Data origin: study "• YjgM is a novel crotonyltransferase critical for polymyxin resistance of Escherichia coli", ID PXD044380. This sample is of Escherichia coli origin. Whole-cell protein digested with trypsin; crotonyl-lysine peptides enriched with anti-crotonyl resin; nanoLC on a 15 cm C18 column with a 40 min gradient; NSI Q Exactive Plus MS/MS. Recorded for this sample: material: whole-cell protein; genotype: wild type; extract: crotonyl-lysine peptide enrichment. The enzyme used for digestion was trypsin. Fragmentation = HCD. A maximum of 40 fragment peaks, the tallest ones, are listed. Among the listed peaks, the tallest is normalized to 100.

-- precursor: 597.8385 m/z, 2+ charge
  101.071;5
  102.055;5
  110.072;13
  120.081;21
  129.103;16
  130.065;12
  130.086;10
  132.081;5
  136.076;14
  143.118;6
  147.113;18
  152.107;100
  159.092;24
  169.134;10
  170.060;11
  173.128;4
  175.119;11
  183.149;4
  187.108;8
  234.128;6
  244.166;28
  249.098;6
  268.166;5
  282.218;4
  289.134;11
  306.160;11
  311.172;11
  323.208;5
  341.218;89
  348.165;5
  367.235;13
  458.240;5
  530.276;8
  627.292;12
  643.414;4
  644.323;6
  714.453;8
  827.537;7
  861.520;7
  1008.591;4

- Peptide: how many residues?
  9 residues long.

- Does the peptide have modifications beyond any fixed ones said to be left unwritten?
  Yes. Modification entry: crotonylation on K3.

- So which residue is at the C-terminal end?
  That is lysine (K).

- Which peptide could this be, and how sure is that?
  WFK[+68.0262]NPIPPK
Estimated probability: 99%

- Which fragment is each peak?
  immonium F at 120.081, y1-H2O+ at 129.103, y1-NH3+ at 130.086, y1+ at 147.113, immonium W at 159.092, y2+ at 244.166, a2+ at 306.160, int K[+68.0262]N at 311.172, y3-H2O+ at 323.208, y3+ at 341.218, int FK[+68.0262]N at 458.240, b3+ at 530.276, b4-NH3+ at 627.292, b4+ at 644.323, y7+ at 861.520, y8+ at 1008.591